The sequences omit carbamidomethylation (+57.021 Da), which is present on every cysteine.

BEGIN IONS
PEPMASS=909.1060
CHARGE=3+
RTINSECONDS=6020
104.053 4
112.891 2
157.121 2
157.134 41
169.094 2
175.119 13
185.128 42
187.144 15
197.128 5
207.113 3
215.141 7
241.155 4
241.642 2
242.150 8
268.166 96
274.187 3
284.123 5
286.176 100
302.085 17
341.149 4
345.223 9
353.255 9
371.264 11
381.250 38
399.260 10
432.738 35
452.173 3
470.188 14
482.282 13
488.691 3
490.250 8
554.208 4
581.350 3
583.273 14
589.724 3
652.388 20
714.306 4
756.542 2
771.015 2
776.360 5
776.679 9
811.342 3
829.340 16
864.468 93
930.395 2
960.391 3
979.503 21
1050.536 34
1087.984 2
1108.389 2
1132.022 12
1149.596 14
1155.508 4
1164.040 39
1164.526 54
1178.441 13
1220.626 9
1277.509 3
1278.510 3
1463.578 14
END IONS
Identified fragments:
175.119 y(1)
274.187 y(2)
345.223 y(3)
482.282 y(4)
241.642 y(4)^2
581.350 y(5)
652.388 y(6)
864.468 y(8)
432.738 y(8)^2
979.503 y(9)
490.250 y(9)^2
1050.536 y(10)
1149.596 y(11)
1220.626 y(12)
185.128 b(2)
286.176 b(3)
399.260 b(4)
1155.508 y(22)-NH3^2
268.166 b(3)-H2O
381.250 b(4)-H2O
157.134 a(2)
371.264 a(4)
187.144 internal-IT-CO
197.128 internal-IT-H2O
215.141 internal-IT
242.150 internal-AVA
284.123 internal-PGE
470.188 internal-PGEGE
583.273 internal-PGEGEI
104.053 immonium M
Peptide call: AITLPGEGEIMDM[Oxidation]MAVADPDAVHAVR - 40%; or AITLPGEGEIMDMM[Oxidation]AVADPDAVHAVR - 30%; or AITLPGEGEIM[Oxidation]DMMAVADPDAVHAVR - 25%
Measured neutral mass: 2724.296 Da

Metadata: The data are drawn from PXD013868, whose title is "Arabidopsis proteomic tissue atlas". The sample comes from Arabidopsis thaliana. Proteolytic enzyme: trypsin. Recorded with HCD fragmentation (instrument: Q Exactive HF).